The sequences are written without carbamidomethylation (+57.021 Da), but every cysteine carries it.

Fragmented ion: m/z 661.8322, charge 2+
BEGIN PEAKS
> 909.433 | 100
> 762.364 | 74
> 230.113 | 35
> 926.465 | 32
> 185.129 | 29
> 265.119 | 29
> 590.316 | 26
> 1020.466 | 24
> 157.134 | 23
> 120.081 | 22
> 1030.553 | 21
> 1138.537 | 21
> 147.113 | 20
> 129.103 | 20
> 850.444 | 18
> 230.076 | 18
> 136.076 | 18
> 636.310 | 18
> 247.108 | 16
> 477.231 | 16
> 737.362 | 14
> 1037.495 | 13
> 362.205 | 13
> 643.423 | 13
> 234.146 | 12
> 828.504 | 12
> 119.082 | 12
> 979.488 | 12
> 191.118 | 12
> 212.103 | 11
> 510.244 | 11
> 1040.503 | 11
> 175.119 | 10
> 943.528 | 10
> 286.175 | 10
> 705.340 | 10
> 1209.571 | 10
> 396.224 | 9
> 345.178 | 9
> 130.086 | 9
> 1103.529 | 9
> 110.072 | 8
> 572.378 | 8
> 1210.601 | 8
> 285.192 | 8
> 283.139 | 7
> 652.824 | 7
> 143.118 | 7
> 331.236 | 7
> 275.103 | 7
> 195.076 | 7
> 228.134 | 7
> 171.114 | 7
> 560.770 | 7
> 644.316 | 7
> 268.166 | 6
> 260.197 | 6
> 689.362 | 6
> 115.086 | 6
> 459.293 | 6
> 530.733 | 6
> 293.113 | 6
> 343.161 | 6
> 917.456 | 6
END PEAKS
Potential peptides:
1. LATQFGDLDQSK (secure, 99%)
Elemental formula: C57H91N15O21 | Theoretical neutral mass: 1321.6514 Da | Precursor error: -1.2 ppm | Share of listed intensity explained: 56% | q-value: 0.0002 | Protein's organism: Vibrio cholerae | Precursor neutral mass: 1321.650 Da | Stretches of unproven order: none
Peak labels: 120.081 = imm(F), 129.103 = y1-H2O, 130.086 = y1-NH3, 147.113 = y1, 157.134 = a2, 185.129 = b2, 212.103 = internal TQ-H2O, 230.113 = internal TQ, 234.146 = y2, 268.166 = b3-H2O, 286.175 = b3, 345.178 = y3-NH3, 362.205 = y3, 396.224 = b4-H2O, 477.231 = y4, 510.244 = y9-H2O(2+), 560.770 = y10-H2O(2+), 590.316 = y5, 652.824 = precursor-H2O(2+), 705.340 = y6, 762.364 = y7, 909.433 = y8, 1020.466 = y9-NH3, 1037.495 = y9, 1138.537 = y10, 1209.571 = y11

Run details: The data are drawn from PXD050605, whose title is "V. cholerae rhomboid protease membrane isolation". The sample comes from Vibrio cholerae O1 biovar El Tor str. N16961. Membrane fractions of Vibrio cholerae wild type, a glpG deletion mutant and an rssP insertion mutant were compared by label-free proteomics. The aim was to find proteins that need the rhomboid proteases GlpG or RssP for membrane localization. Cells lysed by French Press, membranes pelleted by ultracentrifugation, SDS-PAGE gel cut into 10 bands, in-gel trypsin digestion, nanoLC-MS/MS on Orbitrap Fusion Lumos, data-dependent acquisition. Sample conditions: strain: N16961; material: membrane fraction; fraction: gel band 10. Enzyme used for proteolysis: trypsin. What were the spectra measured on? Orbitrap Fusion Lumos.